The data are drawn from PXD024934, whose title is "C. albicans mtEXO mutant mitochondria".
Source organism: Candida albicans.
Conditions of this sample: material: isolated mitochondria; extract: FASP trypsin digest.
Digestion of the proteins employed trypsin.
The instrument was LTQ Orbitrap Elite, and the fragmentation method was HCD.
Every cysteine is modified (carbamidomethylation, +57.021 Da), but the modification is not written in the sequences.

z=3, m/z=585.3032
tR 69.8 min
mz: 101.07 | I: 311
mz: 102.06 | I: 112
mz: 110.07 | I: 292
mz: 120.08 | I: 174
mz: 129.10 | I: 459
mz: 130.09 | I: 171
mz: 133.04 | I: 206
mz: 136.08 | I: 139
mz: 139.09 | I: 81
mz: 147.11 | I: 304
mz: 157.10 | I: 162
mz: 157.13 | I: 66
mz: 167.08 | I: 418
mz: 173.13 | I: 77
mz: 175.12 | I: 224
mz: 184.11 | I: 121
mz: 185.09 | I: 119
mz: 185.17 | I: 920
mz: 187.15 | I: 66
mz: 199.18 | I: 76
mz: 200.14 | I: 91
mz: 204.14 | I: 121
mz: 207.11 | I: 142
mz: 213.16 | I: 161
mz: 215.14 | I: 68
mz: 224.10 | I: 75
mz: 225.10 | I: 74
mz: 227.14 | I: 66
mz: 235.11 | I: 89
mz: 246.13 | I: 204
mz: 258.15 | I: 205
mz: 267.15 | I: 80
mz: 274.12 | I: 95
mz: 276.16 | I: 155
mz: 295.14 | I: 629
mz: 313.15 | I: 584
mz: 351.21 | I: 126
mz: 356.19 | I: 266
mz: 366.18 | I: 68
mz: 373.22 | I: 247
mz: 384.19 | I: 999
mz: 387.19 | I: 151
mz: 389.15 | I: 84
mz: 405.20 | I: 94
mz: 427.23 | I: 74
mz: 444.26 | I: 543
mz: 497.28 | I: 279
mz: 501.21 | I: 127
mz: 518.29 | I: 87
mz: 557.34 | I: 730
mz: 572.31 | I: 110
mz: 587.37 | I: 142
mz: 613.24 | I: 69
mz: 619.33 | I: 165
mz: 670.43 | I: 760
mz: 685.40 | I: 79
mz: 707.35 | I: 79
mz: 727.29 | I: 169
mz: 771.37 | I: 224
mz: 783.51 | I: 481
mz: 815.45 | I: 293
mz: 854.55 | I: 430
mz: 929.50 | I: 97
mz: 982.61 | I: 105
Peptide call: VICLDSHNPVTIEEK
Confidence in the match: confident, 99%
PTMs: only the fixed ones
Chemical formula: C75H124N20O26S
Error: +9.2 ppm
Cleavages seen: 8 of 14
Source protein: Carnitine O-acetyltransferase, mitochondrial (CAT2, Q5AMQ5)
Residues: 293-307
Organism: Candida albicans
Observed mass: 1752.888 Da
Identified fragments:
mz: 101.07 | I: 311 | annotation: ?
mz: 102.06 | I: 112 | annotation: imm E
mz: 110.07 | I: 292 | annotation: imm H
mz: 120.08 | I: 174 | annotation: ?
mz: 129.10 | I: 459 | annotation: y1-H2O
mz: 130.09 | I: 171 | annotation: y1-NH3
mz: 133.04 | I: 206 | annotation: imm C(cam)
mz: 136.08 | I: 139 | annotation: ?
mz: 139.09 | I: 81 | annotation: ?
mz: 147.11 | I: 304 | annotation: y1
mz: 157.10 | I: 162 | annotation: ?
mz: 157.13 | I: 66 | annotation: ?
mz: 167.08 | I: 418 | annotation: ?
mz: 173.13 | I: 77 | annotation: ?
mz: 175.12 | I: 224 | annotation: ?
mz: 184.11 | I: 121 | annotation: ?
mz: 185.09 | I: 119 | annotation: ?
mz: 185.17 | I: 920 | annotation: a2
mz: 187.15 | I: 66 | annotation: ?
mz: 199.18 | I: 76 | annotation: ?
mz: 200.14 | I: 91 | annotation: ?
mz: 204.14 | I: 121 | annotation: ?
mz: 207.11 | I: 142 | annotation: ?
mz: 213.16 | I: 161 | annotation: b2
mz: 215.14 | I: 68 | annotation: ?
mz: 224.10 | I: 75 | annotation: ?
mz: 225.10 | I: 74 | annotation: ?
mz: 227.14 | I: 66 | annotation: ?
mz: 235.11 | I: 89 | annotation: ?
mz: 246.13 | I: 204 | annotation: ?
mz: 258.15 | I: 205 | annotation: y2-H2O
mz: 267.15 | I: 80 | annotation: ?
mz: 274.12 | I: 95 | annotation: ?
mz: 276.16 | I: 155 | annotation: y2
mz: 295.14 | I: 629 | annotation: ?
mz: 313.15 | I: 584 | annotation: ?
mz: 351.21 | I: 126 | annotation: ?
mz: 356.19 | I: 266 | annotation: ?
mz: 366.18 | I: 68 | annotation: ?
mz: 373.22 | I: 247 | annotation: ?
mz: 384.19 | I: 999 | annotation: ?
mz: 387.19 | I: 151 | annotation: y3-H2O
mz: 389.15 | I: 84 | annotation: internal CLD
mz: 405.20 | I: 94 | annotation: y3
mz: 427.23 | I: 74 | annotation: ?
mz: 444.26 | I: 543 | annotation: ?
mz: 497.28 | I: 279 | annotation: ?
mz: 501.21 | I: 127 | annotation: ?
mz: 518.29 | I: 87 | annotation: y4
mz: 557.34 | I: 730 | annotation: ?
mz: 572.31 | I: 110 | annotation: ?
mz: 587.37 | I: 142 | annotation: ?
mz: 613.24 | I: 69 | annotation: ?
mz: 619.33 | I: 165 | annotation: y5
mz: 670.43 | I: 760 | annotation: ?
mz: 685.40 | I: 79 | annotation: ?
mz: 707.35 | I: 79 | annotation: ?
mz: 727.29 | I: 169 | annotation: ?
mz: 771.37 | I: 224 | annotation: y13 2+
mz: 783.51 | I: 481 | annotation: ?
mz: 815.45 | I: 293 | annotation: y7
mz: 854.55 | I: 430 | annotation: ?
mz: 929.50 | I: 97 | annotation: y8
mz: 982.61 | I: 105 | annotation: ?